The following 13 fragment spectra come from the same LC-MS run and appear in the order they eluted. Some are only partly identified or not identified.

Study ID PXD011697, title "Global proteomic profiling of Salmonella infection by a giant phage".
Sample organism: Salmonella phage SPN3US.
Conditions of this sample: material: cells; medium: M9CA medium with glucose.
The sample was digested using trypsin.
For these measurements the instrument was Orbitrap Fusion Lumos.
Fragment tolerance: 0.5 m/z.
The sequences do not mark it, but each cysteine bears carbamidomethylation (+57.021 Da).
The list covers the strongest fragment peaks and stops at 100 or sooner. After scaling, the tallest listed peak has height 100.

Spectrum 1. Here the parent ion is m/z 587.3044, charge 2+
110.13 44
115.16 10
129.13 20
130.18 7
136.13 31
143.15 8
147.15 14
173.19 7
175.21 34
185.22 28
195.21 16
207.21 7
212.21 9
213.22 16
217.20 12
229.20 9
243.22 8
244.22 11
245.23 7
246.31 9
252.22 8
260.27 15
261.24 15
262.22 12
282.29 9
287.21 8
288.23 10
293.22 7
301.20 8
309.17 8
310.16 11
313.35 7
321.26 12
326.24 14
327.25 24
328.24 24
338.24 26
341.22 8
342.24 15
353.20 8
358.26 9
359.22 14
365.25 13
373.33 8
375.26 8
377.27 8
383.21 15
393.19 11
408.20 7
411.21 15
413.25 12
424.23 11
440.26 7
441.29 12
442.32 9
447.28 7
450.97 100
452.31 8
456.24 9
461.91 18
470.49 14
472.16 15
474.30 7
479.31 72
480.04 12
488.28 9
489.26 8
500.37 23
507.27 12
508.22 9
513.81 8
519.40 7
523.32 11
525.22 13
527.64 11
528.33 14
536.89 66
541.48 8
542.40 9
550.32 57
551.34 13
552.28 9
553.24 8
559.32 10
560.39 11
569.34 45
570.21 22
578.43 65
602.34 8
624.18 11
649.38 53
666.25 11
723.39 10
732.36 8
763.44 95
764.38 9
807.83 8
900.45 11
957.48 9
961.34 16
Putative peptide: TN[+0.9840]GHNVVIYR, 0.99
Explained peaks: 450.97 y7 2+ or y3; 763.44 y6; 479.31 y8 2+; 536.89 y9 2+; 578.43 prec-H2O 2+; 550.32 y4; 649.38 y5; 110.13 immonium H; 175.21 y1; 136.13 immonium Y; 338.24 y2; 383.21 a4; 411.21 b4; 551.34 y4 isotope; 525.22 b5; 507.27 b5-H2O; 217.20 b2; 393.19 b4-H2O; 624.18 b6; 900.45 y7; 723.39 b7; 764.38 y6 isotope; 957.48 y8

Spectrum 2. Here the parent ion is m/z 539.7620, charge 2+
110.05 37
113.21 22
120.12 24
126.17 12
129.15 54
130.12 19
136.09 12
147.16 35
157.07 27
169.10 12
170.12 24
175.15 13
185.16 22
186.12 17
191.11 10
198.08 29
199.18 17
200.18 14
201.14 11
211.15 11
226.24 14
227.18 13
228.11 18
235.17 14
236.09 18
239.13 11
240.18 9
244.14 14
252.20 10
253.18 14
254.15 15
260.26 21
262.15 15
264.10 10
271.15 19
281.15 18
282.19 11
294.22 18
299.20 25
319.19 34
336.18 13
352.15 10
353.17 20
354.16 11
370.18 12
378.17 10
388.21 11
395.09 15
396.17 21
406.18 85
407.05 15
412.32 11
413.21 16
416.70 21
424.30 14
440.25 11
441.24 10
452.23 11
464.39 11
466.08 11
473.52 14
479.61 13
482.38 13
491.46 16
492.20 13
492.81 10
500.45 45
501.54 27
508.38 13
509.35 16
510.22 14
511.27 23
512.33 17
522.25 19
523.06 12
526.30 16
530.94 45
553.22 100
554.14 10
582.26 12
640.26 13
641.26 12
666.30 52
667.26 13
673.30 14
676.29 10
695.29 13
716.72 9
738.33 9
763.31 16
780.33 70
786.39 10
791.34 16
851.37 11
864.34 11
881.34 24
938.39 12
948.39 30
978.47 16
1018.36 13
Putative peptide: [+26.0157]-NGTNLFSGDK, 0.90
Explained peaks: 553.22 y5; 406.18 y4; 780.33 y7; 129.15 y1-H2O; 666.30 y6; 530.94 prec-H2O 2+; 147.16 y1; 319.19 y3; 198.08 b2; 299.20 b3; 881.34 y8; 120.12 immonium F; 170.12 a2; 396.17 b4-NH3; 271.15 a3; 281.15 b3-H2O; 526.30 b5; 763.31 y7-NH3; 413.21 b4; 262.15 y2; 395.09 b4-H2O; 407.05 y4 isotope; 673.30 b6; 244.14 y2-H2O; 667.26 y6 isotope; 938.39 y9; 388.21 y4-H2O; 554.14 y5 isotope

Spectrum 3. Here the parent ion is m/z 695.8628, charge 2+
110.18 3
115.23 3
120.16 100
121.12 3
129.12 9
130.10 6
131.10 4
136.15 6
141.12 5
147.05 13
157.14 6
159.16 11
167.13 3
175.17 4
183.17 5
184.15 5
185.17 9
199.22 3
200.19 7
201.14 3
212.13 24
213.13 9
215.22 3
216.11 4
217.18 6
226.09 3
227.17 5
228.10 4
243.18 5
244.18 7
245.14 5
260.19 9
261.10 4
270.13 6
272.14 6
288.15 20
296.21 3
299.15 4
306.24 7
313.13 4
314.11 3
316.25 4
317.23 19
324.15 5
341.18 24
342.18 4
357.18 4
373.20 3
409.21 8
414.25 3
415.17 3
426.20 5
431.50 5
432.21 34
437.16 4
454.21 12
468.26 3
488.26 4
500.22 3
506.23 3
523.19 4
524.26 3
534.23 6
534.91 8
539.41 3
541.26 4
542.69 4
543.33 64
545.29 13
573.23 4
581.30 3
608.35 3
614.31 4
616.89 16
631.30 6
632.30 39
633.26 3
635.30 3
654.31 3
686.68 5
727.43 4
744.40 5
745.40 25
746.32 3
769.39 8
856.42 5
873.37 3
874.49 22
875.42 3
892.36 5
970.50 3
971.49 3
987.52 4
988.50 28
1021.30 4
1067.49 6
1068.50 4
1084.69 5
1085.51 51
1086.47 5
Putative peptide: GTFPNELSLN[+0.9840]GLK, 0.99
Explained peaks: 120.16 immonium F; 543.33 y10 2+; 1085.51 y10; 632.30 y6; 432.21 y4; 988.50 y9; 745.40 y7; 874.49 y8; 288.15 b3-H2O; 317.23 y3; 616.89 y11 2+; 147.05 y1; 545.29 y5; 159.16 b2; 129.12 y1-H2O; 260.19 y2; 306.24 b3; 141.12 b2-H2O; 856.42 y8-H2O; 243.18 y2-NH3; 1086.47 y10 isotope; 614.31 y6-H2O; 727.43 y7-H2O; 299.15 y3-H2O; 633.26 y6 isotope; 414.25 y4-H2O; 971.49 y9-NH3; 500.22 b5-NH3; 746.32 y7 isotope; 970.50 y9-H2O; 875.42 y8 isotope

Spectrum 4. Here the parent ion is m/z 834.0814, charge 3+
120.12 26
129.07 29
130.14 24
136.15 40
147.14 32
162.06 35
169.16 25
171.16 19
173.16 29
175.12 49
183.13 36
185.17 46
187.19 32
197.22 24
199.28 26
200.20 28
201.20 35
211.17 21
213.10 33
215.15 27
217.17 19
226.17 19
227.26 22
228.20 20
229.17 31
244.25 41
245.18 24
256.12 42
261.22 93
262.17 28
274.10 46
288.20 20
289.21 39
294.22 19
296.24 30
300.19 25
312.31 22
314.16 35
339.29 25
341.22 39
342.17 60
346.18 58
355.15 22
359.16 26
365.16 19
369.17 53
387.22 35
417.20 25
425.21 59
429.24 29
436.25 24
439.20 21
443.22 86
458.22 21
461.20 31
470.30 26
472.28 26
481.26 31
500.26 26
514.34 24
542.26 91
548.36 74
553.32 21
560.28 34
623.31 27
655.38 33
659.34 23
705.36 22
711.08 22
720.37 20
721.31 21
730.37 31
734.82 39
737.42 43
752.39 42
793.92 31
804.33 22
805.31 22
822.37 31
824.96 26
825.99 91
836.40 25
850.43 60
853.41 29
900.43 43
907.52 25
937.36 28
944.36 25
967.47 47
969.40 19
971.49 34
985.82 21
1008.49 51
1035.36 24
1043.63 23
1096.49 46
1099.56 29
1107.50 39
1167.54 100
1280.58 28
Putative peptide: [+26.0157]-VYGYNNIPDEPIQAGLIM[+15.9949]GTHR, 0.90
Explained peaks: 261.22 a2; 825.99 y15 2+; 850.43 b7; 346.18 b3; 175.12 y1; 737.42 b6; 900.43 y8; 136.15 immonium Y; 289.21 b2; 971.49 y9; 655.38 y12 2+; 730.37 y6; 1099.56 y10; 623.31 b5; 470.30 y4; 312.31 y2 or b5 2+; 711.08 y13-H2O 2+; 720.37 y13 2+ or b6-NH3; 294.22 y2-H2O

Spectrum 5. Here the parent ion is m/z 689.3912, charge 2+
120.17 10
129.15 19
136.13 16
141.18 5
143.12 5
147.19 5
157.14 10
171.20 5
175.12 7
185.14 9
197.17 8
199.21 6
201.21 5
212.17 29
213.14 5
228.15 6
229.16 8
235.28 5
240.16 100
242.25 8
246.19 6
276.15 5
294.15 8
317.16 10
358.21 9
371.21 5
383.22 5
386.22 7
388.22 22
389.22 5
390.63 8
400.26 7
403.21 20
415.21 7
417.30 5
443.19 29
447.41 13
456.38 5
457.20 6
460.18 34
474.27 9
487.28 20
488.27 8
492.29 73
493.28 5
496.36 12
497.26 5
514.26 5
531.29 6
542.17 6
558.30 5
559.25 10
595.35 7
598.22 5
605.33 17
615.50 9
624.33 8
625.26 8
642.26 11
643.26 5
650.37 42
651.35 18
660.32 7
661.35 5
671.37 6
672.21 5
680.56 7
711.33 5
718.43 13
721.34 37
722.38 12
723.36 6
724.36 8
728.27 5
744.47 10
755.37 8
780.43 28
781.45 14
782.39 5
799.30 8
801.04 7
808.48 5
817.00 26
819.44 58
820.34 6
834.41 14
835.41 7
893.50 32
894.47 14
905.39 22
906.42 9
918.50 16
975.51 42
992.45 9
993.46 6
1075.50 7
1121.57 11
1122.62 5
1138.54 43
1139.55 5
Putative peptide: [+26.0157]-VNYGVTLLPTFK, 0.75
Explained peaks: 240.16 b2; 492.29 y4; 819.44 y7; 1138.54 y10; 975.51 y9; 460.18 b4; 443.19 b4-NH3; 212.17 a2; 403.21 b3; 129.15 y1-H2O; 605.33 y5; 136.13 immonium Y; 918.50 y8; 718.43 y6; 642.26 b6-H2O; 1121.57 y10-NH3; 559.25 b5; 120.17 immonium F; 474.27 y4-H2O; 755.37 b7-H2O; 294.15 y2; 660.32 b6; 386.22 b3-NH3; 542.17 b5-NH3; 820.34 y7 isotope; 531.29 a5; 1122.62 y10-NH3 isotope; 493.28 y4 isotope; 147.19 y1; 1139.55 y10 isotope; 276.15 y2-H2O

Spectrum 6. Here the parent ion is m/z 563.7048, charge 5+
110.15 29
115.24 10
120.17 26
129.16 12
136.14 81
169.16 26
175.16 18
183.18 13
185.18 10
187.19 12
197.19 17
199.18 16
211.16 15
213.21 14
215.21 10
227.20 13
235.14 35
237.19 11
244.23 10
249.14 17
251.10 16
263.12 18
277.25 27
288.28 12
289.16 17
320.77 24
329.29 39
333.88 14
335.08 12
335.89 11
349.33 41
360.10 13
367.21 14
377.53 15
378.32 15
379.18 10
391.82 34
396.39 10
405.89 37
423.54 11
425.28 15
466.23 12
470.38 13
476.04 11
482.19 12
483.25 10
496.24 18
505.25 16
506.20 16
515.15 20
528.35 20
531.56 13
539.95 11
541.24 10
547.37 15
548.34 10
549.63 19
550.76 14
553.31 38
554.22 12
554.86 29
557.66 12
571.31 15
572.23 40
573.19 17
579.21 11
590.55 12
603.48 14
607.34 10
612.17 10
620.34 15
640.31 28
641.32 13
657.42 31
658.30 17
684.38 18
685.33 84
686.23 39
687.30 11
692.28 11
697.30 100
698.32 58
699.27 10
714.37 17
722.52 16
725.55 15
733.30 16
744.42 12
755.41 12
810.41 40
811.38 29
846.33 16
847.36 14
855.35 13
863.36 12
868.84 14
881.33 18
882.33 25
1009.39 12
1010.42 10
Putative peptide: DYVHGIPVYLIVHDNPGLLGSGAHLR as its M+2 isotope, 0.98
Explained peaks: 697.30 y7; 685.33 b6; 136.14 immonium Y; 698.32 y7 isotope; 349.33 y7 2+; 810.41 y8; 572.23 b5; 686.23 b6 isotope; 553.31 y5; 405.89 y8 2+; 391.82 b7 2+; 110.15 immonium H; 640.31 y6; 515.15 b4; 175.16 y1; 881.33 b8; 496.24 y4; 573.19 b5 isotope; 251.10 a2; 722.52 y14 2+; 425.28 y3; 360.10 b3-H2O; 641.32 y6 isotope; 863.36 b8-H2O; 288.28 y2

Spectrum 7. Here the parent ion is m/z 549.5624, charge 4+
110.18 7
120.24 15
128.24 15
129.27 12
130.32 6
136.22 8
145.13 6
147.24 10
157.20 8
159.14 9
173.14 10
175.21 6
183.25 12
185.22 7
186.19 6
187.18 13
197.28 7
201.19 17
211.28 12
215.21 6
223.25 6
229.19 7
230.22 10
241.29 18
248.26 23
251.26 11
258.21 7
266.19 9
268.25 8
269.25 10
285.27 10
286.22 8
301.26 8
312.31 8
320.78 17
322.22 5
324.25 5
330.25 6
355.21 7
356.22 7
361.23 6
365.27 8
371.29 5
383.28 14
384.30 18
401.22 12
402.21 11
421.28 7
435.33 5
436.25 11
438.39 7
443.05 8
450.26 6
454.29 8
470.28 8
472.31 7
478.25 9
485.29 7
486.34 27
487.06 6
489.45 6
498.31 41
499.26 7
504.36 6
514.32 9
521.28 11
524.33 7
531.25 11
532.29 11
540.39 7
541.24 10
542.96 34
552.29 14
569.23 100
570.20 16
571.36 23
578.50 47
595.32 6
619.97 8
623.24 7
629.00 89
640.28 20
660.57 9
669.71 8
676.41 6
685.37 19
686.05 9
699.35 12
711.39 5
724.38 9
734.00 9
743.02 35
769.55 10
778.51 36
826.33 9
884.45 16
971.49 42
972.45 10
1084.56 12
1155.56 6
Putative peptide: [+42.0106]-LLDNAAADLTAISGQKPLITK, 0.75
Explained peaks: 569.23 b5; 629.00 y12 2+; 578.50 y11 2+; 971.49 y9; 498.31 b4; 778.51 y15 2+; 743.02 y14 2+; 542.96 y10 2+; 486.34 y9 2+; 571.36 y5; 248.26 y2; 640.28 b6; 384.30 b3; 884.45 y8; 570.20 b5 isotope; 552.29 b5-NH3; 1084.56 y10; 699.35 y6; 972.45 y9 isotope; 147.24 y1; 230.22 y2-H2O; 269.25 b2; 541.24 a5; 826.33 b8; 443.05 y8 2+; 623.24 b6-NH3; 499.26 b4 isotope; 1155.56 y11; 361.23 y3; 711.39 b7

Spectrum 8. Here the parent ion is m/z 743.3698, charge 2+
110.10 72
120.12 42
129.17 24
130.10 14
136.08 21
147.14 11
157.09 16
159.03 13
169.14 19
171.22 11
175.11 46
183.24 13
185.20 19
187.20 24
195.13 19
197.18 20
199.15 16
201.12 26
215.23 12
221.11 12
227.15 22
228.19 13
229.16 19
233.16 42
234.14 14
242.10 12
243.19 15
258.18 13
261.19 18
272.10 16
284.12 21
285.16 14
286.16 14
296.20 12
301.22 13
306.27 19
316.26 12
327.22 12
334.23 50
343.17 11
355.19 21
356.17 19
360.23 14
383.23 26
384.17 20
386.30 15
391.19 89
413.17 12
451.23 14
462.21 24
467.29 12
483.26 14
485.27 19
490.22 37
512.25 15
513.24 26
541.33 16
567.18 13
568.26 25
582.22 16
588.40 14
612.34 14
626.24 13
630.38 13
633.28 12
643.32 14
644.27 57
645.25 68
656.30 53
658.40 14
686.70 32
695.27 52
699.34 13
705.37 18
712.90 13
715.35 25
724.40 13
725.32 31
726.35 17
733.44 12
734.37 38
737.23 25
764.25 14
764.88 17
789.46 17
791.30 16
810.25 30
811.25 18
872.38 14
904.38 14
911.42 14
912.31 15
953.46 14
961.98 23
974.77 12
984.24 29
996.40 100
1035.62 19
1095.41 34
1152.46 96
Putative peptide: [+26.0157]-LGHGVWDLMFER, 0.70
Explained peaks: 996.40 y7; 1152.46 y9; 391.19 b4; 110.10 immonium H; 645.25 y10 2+; 656.30 b11 2+; 695.27 y5; 334.23 b3; 175.11 y1; 120.12 immonium F; 734.37 prec-H2O 2+; 490.22 b5; 1095.41 y8; 810.25 y6; 462.21 a5; 197.18 b2; 169.14 a2; 811.25 y6 isotope; 791.30 b7; 582.22 y4; 157.09 y1-H2O; 904.38 b8; 451.23 y3; 159.03 immonium W

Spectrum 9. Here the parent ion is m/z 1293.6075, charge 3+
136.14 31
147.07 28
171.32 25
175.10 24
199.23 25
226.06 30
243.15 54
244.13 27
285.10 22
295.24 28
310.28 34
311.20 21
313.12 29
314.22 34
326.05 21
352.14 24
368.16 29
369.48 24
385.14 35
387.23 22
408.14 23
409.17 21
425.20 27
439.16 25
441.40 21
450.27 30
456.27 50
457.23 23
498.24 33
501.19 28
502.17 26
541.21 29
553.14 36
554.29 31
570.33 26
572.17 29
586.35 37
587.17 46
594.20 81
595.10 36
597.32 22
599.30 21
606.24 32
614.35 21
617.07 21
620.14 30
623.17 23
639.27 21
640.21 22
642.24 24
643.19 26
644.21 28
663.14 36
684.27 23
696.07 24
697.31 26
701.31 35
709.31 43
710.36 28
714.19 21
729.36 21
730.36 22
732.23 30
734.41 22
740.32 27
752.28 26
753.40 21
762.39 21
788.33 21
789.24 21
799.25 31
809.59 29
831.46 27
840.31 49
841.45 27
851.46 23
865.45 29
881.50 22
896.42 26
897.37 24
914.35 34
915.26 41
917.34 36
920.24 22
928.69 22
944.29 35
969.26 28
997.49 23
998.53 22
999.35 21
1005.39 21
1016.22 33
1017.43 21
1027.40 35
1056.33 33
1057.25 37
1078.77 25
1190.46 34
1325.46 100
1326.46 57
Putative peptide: NQAAAMGGNVLYGVSSPSQGMLSSFVPTASEMN[+0.9840]GQVYK, 0.90; else NQAAAMGGNVLYGVSSPSQGMLSSFVPTASEMNGQ[+0.9840]VYK, 0.05
Same sequence; the site is what is uncertain.
Explained peaks (top candidate): 1325.46 y12; 594.20 y5; 1326.46 y12 isotope; 243.15 b2; 456.27 b5; 840.31 y7; 587.17 b6; 709.31 y6; 917.34 b19 2+; 595.10 y5 isotope; 701.31 b8; 385.14 b4; 1027.40 b11; 914.35 b10; 1190.46 b12; 310.28 y2; 314.22 b3; 1056.33 y9; 136.14 immonium Y; 226.06 b2-NH3; 368.16 b4-NH3; 147.07 y1; 969.26 y8; 644.21 b7; 841.45 y7 isotope; 896.42 b10-H2O; 439.16 b5-NH3; 684.27 b8-NH3

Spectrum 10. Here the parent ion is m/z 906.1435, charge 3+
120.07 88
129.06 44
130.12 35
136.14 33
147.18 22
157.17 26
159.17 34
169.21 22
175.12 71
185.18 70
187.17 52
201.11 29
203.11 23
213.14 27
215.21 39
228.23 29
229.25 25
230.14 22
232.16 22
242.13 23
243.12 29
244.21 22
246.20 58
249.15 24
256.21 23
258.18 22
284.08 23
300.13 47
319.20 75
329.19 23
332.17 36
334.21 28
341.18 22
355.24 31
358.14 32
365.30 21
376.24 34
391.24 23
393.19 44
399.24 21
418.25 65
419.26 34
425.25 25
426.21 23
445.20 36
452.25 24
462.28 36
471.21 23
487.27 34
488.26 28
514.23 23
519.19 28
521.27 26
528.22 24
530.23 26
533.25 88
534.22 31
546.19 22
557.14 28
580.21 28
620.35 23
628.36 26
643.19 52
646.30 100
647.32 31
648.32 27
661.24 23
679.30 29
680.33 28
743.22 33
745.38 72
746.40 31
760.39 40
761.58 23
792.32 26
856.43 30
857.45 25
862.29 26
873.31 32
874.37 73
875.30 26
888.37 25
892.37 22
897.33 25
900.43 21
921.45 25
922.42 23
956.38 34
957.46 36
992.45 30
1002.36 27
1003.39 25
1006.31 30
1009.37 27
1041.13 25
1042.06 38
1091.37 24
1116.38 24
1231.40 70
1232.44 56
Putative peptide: LTGFLNNITLGELVN[+0.9840]NQEVLDVSGR, 0.70; else LTGFLNNITLGELVNN[+0.9840]QEVLDVSGR, 0.15; else LTGFLNNITLGELVNNQ[+0.9840]EVLDVSGR, 0.10
Same sequence; the site is what is uncertain.
Explained peaks (top candidate): 646.30 y6 or b6; 120.07 immonium F; 533.25 y5; 319.20 y3; 874.37 y8; 745.38 y7; 175.12 y1; 418.25 y4; 187.17 a2; 760.39 b7; 215.21 b2; 957.46 b9-NH3; 746.40 y7 isotope; 534.22 y5 isotope; 856.43 b8-NH3 or y8-H2O; 1002.36 y9; 875.30 y8 isotope; 391.24 a4; 761.58 b7 isotope; 232.16 y2; 900.43 prec-H2O 3+

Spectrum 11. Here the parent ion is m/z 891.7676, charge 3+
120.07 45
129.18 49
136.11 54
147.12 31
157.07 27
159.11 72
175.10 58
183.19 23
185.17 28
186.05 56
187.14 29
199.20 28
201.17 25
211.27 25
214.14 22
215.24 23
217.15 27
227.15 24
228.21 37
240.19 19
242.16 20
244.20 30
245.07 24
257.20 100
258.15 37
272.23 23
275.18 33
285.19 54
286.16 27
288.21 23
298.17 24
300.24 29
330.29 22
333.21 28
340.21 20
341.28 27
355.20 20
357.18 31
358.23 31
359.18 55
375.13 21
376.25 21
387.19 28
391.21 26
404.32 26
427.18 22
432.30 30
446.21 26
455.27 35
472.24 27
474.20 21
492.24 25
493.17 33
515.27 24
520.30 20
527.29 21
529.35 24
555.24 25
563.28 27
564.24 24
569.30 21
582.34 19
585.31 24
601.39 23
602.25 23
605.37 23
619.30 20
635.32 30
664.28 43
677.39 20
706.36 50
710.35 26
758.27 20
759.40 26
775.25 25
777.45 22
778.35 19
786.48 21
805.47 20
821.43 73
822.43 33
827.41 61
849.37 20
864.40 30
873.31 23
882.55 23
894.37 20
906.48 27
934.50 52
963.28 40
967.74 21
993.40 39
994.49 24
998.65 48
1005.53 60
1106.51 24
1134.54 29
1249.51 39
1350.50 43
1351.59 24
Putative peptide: VQEYVANYINADWIESLTATSER as its M+1 isotope, 0.50; else VQEYVANYVNAEWIESLTATSER as its M+1 isotope, 0.35
More than one sequence is compatible with the scan.
Explained peaks (top candidate): 159.11 immonium W; 175.10 y1; 136.11 immonium Y; 664.28 y6; 1249.51 b22 2+; 993.40 y9; 228.21 b2; 357.18 b3; 864.40 y8; 157.07 y1-H2O; 563.28 y5; 391.21 y3; 759.40 y7-H2O; 492.24 y4; 1106.51 y10; 994.49 y9 isotope; 777.45 y7; 474.20 y4-H2O; 619.30 b5; 340.21 b3-NH3; 520.30 b4

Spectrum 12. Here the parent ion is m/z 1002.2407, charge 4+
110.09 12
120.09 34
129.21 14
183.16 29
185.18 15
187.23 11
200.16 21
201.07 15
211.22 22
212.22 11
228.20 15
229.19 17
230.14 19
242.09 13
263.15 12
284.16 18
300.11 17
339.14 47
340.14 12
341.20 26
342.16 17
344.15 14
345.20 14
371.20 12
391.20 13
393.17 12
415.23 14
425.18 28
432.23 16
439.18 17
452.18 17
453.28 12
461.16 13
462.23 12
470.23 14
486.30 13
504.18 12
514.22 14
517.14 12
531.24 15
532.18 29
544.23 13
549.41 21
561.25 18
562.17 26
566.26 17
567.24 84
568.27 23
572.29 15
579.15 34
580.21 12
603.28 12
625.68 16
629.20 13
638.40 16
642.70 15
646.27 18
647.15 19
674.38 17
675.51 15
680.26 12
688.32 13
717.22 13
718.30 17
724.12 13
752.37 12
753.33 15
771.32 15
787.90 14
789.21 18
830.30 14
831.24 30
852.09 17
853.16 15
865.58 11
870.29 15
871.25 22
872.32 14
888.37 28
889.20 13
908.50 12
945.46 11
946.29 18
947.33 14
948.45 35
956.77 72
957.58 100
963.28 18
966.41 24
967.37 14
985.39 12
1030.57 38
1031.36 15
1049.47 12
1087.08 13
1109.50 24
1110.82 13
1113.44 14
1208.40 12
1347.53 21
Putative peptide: TTNDM[+15.9949]PIVDPN[+0.9840]GFDALDLFPLQINPHFTNALPEGHK, 0.70; else TTNDM[+15.9949]PIVDPNGFDALDLFPLQINPHFTNALPEGHK as its M+1 isotope, 0.25
Explained peaks (top candidate): 567.24 y5; 956.77 y17 2+; 1030.57 y18 2+; 948.45 y9-H2O; 120.09 immonium F; 579.15 b5; 888.37 b8; 341.20 y3; 562.17 b5-NH3; 966.41 y9; 568.27 y5 isotope; 1347.53 y12; 284.16 y2; 789.21 b7; 452.18 y4-H2O; 300.11 b3-NH3; 771.32 b7-H2O; 1113.44 y10; 787.90 y14 2+; 967.37 y9 isotope; 470.23 y4; 1087.08 y19 2+ or b20-H2O 2+; 889.20 b8 isotope; 985.39 b9-H2O; 580.21 b5 isotope; 680.26 y6; 110.09 immonium H

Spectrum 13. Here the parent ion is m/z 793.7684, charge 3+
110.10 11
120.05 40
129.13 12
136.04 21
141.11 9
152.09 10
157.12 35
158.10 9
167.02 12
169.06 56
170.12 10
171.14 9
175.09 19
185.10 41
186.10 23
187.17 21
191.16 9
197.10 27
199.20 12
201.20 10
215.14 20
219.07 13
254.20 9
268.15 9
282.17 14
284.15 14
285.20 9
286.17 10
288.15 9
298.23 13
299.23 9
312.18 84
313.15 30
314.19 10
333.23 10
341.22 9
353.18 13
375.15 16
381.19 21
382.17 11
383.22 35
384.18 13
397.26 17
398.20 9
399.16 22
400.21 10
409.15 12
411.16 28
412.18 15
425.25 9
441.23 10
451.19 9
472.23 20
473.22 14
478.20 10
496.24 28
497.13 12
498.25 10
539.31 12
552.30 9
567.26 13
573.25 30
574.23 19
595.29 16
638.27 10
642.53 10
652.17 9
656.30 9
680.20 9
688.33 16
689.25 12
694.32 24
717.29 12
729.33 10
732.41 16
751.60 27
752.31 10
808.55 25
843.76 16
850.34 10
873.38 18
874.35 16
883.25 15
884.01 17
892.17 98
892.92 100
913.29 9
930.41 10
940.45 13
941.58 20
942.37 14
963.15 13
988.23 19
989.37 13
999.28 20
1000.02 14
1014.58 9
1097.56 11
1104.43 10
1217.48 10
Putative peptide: AIQAALDELQKNRTSLMIAHR, 0.85
Explained peaks: 312.18 y2; 185.10 b2; 157.12 a2 or y1-H2O; 383.22 y3; 496.24 y4; 999.28 b18 2+; 175.09 y1; 963.15 y16 2+; 497.13 y4 isotope; 110.10 immonium H